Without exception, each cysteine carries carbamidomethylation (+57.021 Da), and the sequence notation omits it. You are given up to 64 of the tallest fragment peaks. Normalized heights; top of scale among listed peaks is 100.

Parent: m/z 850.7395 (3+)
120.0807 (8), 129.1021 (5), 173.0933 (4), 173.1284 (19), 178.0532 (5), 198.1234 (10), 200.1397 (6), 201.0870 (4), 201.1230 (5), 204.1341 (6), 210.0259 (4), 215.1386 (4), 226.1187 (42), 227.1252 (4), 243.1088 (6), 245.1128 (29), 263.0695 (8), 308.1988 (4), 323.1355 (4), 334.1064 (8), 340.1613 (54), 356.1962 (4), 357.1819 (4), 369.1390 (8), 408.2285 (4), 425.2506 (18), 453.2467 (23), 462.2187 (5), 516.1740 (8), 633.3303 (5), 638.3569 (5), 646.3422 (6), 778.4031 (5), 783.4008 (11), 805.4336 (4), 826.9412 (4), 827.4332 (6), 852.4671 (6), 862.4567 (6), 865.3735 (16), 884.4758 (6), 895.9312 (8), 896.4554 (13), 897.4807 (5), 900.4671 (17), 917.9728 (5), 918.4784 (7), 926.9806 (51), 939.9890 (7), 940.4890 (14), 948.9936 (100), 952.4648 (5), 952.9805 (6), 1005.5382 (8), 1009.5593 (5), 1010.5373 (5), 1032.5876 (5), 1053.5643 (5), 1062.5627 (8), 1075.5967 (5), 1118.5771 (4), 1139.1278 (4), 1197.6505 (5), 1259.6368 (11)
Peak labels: [(204.13, "y2 +GK"), (462.22, "y4 +EE"), (646.34, "y6 +AI"), (783.40, "y7 +H"), (1009.56, "y9 +IL"), (1197.65, "y11 +ST"), (895.93, "y16²⁺"), (952.46, "y17²⁺ +L"), (201.09, "b2 +EA"), (129.10, "y1-H2O"), (369.14, "b4-H2O"), (516.17, "b5-H2O"), (173.09, "a2"), (120.08, "imm. F")]
Putative IDs:
1. EAADM[+15.9949]ILTDDDFSTILHAIEEGK (90%)
Modified residues: oxidation on M5
Calculated monoisotopic mass: 2549.1843 Da
Precursor mass error: +4.8 ppm
Intensity explained: 13%
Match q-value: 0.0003
Neutral mass: 2549.197 Da
Order not fixed by the main ion series: E1-A2, A3-I6, T8-F12, S13-T14, A18-I19, G22-K23

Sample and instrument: The sample comes from Sporothrix sp. The digestion used trypsin. Precursors were fragmented using HCD; instrument: Orbitrap Exploris 480.